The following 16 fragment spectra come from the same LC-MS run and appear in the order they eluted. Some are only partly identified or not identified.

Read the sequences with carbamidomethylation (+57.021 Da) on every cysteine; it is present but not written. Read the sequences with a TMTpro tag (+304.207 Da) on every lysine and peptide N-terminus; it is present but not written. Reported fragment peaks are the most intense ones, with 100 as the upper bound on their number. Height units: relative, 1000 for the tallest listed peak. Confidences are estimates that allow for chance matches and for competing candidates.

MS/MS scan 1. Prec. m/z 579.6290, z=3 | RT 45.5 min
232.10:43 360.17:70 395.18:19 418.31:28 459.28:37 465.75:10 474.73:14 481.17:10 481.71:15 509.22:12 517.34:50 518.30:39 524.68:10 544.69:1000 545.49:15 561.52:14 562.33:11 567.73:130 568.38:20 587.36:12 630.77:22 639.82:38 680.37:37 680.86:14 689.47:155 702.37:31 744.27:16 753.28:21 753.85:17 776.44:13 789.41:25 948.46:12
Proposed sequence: no reliable match

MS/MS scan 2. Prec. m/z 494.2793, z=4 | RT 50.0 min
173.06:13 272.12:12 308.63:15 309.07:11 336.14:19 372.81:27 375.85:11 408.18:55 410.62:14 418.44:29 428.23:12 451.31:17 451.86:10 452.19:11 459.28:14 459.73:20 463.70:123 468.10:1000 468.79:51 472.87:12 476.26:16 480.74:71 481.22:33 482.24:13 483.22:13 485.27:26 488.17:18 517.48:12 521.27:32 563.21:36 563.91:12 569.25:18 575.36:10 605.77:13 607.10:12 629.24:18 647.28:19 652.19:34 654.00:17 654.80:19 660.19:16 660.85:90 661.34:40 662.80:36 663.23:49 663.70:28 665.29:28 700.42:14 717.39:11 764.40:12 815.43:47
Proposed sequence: none found

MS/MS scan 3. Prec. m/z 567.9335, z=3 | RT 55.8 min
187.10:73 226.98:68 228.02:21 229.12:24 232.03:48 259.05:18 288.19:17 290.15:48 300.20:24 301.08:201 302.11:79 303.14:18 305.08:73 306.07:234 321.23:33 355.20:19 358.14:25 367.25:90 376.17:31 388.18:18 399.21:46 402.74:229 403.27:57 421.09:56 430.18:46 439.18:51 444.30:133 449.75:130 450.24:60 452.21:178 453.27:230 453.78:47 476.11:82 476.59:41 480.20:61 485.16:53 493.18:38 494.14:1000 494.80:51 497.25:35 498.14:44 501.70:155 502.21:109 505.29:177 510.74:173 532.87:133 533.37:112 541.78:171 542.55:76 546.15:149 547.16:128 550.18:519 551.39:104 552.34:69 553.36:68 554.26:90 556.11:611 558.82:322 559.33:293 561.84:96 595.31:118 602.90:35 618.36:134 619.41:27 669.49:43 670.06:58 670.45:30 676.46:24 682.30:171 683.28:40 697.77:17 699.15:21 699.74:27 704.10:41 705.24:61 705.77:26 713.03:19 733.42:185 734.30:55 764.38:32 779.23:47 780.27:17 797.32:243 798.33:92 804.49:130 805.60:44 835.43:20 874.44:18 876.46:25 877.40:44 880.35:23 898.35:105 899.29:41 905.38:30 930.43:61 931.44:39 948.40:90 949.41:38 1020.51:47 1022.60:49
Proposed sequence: no reliable match

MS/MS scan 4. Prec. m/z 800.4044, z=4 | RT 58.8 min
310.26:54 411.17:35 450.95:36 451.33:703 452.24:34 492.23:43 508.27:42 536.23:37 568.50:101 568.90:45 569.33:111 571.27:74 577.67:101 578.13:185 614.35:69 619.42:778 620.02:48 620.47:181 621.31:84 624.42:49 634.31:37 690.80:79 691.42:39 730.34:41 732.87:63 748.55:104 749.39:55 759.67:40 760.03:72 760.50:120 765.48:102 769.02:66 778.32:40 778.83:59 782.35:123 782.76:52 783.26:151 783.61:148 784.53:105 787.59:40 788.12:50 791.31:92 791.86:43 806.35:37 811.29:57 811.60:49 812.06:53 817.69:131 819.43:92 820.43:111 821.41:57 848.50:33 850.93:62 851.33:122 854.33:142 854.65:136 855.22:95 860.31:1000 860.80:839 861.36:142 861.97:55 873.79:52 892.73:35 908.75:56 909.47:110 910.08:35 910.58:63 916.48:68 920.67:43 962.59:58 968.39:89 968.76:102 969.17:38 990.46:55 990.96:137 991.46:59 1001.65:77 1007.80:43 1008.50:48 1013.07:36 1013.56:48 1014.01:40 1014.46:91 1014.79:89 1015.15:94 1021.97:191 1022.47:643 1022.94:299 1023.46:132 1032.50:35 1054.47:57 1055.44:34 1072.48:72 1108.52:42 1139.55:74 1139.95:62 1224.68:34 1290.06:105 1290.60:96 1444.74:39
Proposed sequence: unknown

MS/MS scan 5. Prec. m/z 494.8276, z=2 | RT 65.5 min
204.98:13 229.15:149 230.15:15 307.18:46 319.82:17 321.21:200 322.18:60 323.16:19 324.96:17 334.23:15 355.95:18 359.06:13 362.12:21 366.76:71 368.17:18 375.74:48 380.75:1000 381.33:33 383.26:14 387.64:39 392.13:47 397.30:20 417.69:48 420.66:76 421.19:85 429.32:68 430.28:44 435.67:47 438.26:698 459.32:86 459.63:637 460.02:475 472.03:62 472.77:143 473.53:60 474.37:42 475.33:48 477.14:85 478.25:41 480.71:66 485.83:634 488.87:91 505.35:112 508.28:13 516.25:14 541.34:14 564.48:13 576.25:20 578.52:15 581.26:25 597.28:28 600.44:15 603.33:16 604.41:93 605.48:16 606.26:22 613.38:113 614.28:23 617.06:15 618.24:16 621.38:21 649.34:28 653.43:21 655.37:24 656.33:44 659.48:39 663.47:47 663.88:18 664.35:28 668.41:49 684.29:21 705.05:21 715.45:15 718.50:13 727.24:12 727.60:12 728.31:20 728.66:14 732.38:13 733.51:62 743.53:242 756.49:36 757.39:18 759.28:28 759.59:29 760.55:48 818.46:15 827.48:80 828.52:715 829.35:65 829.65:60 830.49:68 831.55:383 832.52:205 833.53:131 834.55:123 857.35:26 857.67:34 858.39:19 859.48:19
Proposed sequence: no reliable match

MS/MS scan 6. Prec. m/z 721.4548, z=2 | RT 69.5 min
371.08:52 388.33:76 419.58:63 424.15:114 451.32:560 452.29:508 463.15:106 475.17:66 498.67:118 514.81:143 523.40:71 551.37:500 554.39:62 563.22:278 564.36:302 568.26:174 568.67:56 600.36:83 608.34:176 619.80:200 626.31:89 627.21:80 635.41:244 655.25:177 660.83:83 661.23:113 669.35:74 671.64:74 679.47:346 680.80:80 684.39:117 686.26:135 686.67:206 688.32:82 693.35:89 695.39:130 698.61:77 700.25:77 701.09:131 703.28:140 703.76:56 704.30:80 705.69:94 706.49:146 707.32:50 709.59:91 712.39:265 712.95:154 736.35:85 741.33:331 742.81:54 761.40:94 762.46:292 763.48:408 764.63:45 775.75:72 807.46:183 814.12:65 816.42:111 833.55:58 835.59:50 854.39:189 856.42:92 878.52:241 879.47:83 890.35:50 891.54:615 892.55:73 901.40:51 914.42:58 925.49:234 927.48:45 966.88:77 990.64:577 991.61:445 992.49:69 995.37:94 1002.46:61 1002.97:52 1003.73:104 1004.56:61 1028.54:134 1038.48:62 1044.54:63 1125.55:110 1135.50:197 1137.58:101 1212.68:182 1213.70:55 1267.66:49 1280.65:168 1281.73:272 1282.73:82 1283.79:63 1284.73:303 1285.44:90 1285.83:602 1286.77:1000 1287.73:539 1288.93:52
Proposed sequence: no confident match

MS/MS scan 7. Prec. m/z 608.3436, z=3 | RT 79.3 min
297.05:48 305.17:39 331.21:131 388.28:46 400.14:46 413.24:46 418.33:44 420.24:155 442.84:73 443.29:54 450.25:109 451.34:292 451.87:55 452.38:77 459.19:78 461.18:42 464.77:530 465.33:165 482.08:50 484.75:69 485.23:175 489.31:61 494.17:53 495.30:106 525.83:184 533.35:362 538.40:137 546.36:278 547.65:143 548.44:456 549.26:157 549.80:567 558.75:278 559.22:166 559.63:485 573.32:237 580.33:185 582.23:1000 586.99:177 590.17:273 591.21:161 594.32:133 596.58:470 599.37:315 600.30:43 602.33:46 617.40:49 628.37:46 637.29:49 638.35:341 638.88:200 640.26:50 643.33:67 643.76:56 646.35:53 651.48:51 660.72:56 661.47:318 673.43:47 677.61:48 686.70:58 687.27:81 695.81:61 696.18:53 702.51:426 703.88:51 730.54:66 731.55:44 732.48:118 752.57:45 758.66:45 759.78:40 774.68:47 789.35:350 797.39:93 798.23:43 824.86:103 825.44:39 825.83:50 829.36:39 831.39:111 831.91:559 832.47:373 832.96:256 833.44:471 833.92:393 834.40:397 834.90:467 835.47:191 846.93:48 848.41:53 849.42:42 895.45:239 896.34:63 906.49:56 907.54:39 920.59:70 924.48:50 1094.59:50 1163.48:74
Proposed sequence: unknown

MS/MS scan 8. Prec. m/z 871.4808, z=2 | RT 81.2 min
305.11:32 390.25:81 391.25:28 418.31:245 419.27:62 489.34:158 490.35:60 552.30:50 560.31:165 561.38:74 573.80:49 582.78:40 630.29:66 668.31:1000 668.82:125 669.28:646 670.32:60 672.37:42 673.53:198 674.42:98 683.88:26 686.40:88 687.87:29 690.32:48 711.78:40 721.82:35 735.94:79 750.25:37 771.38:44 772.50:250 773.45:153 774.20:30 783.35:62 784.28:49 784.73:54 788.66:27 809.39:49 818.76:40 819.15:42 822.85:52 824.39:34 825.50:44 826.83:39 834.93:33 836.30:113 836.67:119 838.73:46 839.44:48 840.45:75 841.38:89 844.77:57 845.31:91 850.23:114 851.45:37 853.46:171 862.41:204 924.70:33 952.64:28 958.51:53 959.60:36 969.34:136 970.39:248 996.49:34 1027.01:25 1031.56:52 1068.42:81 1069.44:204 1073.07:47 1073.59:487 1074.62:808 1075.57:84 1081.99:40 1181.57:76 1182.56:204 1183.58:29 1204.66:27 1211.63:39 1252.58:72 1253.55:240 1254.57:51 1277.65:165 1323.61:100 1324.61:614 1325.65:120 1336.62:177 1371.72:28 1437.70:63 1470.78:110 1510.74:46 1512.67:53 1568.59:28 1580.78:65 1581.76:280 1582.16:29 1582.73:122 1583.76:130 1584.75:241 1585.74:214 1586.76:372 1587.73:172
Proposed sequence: IAALVWDHCVPR isolated at M+1
Match confidence: 90%
Marked peaks:
390.25,a1
418.31,b1
419.27,b1 13C
489.34,b2
490.35,b2 13C
560.31,b3
561.38,b3 13C
668.31,y5
673.53,b4
674.42,b4 13C
772.50,b5
773.45,b5 13C
783.35,y6
958.51,b6
959.60,b6 13C
969.34,y7
1068.42,y8
1073.59,b7
1181.57,y9
1252.58,y10
1323.61,y11

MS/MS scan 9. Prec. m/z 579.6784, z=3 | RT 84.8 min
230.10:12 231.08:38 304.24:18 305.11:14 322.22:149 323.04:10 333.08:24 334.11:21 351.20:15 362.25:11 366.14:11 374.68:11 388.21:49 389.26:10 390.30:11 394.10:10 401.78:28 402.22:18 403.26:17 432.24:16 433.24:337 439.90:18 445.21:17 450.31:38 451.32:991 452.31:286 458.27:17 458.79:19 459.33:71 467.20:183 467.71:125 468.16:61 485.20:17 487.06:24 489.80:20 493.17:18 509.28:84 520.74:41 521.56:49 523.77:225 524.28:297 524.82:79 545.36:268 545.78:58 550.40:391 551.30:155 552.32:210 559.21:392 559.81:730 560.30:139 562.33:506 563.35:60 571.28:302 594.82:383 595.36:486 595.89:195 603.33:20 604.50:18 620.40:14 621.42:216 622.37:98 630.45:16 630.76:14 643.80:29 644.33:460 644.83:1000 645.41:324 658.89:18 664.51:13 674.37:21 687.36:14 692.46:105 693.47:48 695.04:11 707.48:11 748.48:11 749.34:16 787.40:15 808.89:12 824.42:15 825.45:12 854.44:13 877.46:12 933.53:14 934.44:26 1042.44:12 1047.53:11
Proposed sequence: none found

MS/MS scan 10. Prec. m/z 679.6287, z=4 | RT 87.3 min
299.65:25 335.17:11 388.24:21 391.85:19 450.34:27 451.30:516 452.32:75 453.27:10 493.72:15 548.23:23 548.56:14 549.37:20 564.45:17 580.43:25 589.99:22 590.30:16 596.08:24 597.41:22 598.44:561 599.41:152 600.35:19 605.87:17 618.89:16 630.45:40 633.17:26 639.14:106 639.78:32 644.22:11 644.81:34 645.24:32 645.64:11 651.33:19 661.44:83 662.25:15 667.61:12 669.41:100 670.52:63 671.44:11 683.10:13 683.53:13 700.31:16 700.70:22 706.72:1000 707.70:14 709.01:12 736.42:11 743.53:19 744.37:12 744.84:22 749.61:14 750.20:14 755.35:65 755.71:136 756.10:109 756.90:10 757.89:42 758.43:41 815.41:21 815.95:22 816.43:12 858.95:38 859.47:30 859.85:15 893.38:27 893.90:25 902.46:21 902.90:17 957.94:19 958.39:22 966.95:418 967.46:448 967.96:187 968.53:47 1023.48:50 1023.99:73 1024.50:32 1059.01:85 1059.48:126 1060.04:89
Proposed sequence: no reliable match

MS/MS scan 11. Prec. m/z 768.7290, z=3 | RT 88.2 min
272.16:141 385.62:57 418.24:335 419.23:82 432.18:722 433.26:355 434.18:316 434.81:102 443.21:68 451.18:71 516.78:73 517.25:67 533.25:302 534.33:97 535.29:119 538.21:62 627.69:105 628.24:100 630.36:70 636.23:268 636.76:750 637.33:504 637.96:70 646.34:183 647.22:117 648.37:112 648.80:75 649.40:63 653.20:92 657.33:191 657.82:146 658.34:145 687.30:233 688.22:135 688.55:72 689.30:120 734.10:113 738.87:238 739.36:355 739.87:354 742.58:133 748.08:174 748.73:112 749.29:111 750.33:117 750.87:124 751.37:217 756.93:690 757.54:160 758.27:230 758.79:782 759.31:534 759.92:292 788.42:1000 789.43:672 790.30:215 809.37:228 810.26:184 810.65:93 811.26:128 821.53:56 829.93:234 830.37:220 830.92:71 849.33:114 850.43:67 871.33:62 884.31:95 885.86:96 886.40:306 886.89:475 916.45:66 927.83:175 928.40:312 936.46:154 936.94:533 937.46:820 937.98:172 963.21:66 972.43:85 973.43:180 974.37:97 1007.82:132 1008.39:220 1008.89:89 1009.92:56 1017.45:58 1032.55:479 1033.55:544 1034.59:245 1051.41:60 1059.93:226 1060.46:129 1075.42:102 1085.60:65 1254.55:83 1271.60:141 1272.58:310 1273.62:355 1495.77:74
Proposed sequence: no peptide assigned

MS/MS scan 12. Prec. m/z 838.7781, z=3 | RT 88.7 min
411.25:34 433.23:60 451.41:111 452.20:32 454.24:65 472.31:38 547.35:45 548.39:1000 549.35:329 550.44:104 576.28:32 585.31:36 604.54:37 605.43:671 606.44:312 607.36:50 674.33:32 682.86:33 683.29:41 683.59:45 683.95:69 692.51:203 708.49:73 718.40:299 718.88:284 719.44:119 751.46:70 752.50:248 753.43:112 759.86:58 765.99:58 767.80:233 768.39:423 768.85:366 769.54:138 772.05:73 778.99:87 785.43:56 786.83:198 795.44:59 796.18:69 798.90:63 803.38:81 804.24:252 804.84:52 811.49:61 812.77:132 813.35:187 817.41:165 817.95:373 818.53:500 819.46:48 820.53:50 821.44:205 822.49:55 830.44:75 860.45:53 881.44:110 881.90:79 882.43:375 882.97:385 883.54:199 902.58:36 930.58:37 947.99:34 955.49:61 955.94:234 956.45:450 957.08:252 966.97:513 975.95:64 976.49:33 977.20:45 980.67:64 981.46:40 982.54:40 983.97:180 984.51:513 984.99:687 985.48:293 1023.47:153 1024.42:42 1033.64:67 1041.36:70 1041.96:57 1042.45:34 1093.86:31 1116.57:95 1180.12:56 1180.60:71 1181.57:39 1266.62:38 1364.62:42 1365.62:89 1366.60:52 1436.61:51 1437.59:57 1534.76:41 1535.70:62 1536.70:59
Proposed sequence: M(ox)YGTSGNSFVAVVEFGPK
Match confidence: 95%
Marked peaks:
451.41,y1
548.39,y2
549.35,y2 13C
605.43,y3
606.44,y3 13C
682.86,b10^2
718.40,b11^2
752.50,y4
753.43,y4 13C
767.80,b12^2
817.41,b13^2
860.45,b5
881.44,y5
882.43,b14^2
955.94,b15^2
980.67,y6
983.97,b16^2
1364.62,b10
1534.76,b12

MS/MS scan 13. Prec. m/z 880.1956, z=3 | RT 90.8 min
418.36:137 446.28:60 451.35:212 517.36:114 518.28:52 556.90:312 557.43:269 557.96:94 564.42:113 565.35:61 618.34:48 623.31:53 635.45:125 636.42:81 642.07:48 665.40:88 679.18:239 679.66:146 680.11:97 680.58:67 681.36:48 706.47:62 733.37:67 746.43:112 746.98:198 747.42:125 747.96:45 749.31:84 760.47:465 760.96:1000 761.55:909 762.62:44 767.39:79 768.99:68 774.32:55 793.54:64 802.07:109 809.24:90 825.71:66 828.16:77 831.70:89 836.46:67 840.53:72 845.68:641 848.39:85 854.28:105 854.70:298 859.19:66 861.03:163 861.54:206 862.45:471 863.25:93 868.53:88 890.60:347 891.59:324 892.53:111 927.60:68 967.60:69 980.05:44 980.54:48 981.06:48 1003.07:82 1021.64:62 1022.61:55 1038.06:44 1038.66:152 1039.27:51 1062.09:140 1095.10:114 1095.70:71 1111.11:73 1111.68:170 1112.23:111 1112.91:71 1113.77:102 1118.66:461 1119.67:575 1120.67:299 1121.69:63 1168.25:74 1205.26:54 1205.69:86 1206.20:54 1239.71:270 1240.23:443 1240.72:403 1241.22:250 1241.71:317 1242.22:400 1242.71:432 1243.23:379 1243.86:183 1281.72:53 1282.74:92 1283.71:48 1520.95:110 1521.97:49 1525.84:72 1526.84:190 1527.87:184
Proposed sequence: LVYKPFYPMPSAALK isolated at M+1
Match confidence: 90%
Marked peaks:
418.36,b1
451.35,y1
517.36,b2
518.28,b2 13C
556.90,b4^2
564.42,y2
635.45,y3
679.18,b6^2
706.47,y4
760.47,b7^2
793.54,y5
809.24,b8^2
890.60,y6
1021.64,y7
1095.70,b4-17
1118.66,y8
1281.72,y9
1525.84,y11

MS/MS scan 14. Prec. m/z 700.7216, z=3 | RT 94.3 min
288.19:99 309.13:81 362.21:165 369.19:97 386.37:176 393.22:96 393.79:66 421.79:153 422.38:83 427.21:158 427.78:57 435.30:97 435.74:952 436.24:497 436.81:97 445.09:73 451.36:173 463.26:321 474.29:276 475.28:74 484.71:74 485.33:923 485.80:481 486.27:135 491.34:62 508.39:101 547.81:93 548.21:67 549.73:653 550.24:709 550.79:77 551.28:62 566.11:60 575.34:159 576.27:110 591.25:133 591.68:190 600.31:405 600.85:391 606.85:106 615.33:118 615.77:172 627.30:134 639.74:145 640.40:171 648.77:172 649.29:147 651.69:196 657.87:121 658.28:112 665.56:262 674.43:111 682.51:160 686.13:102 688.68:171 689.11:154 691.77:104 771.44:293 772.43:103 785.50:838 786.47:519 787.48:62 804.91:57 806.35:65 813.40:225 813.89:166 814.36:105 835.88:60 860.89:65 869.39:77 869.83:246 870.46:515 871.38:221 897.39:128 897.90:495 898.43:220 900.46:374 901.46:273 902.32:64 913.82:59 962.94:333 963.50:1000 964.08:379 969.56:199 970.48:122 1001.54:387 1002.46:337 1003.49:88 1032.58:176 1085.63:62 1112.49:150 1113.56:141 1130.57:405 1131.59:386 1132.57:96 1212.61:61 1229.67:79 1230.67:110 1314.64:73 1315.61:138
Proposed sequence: none found

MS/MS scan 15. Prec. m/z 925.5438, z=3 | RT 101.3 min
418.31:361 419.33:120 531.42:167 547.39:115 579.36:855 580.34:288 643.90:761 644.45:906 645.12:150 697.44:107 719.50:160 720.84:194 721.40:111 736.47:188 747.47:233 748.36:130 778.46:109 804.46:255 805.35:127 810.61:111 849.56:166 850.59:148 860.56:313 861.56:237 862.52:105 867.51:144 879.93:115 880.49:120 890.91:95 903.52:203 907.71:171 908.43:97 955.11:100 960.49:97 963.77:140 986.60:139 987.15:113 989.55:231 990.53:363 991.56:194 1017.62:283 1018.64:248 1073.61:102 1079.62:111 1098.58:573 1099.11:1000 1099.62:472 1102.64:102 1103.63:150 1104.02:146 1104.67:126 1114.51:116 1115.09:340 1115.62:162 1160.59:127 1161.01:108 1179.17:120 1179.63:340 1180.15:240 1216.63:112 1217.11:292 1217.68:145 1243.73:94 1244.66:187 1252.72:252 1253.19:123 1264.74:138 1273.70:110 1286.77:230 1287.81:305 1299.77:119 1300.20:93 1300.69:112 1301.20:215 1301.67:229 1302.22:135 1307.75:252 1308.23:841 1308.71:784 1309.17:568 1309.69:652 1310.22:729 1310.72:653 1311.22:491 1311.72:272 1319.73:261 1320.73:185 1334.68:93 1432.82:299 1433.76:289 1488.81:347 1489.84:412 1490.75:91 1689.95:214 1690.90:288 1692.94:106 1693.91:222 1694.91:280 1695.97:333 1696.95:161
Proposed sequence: no reliable match

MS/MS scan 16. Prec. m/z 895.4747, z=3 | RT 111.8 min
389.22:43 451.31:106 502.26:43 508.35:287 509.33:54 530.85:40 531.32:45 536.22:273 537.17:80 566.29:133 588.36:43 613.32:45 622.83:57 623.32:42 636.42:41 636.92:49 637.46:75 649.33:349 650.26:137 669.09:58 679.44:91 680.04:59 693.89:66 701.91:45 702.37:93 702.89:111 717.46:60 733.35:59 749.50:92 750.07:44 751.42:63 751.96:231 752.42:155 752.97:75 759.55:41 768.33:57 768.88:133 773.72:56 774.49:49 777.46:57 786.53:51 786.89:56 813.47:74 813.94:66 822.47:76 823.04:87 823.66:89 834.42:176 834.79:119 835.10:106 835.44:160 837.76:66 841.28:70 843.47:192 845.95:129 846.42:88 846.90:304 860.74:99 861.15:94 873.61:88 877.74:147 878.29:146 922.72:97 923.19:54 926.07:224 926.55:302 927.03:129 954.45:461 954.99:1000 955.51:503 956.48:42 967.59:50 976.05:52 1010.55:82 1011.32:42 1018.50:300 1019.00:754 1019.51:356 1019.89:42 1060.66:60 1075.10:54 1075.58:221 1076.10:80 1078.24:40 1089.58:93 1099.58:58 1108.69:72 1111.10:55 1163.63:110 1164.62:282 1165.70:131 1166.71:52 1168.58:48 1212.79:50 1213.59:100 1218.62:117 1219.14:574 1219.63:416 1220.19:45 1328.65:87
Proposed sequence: no confident match

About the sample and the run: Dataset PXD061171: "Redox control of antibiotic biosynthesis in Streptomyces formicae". The origin of the sample is Streptomyces formicae. Digestion protease: trypsin. MS2 spectra: CID, acquired on Orbitrap Eclipse. Fragment tolerance: 0.5 m/z.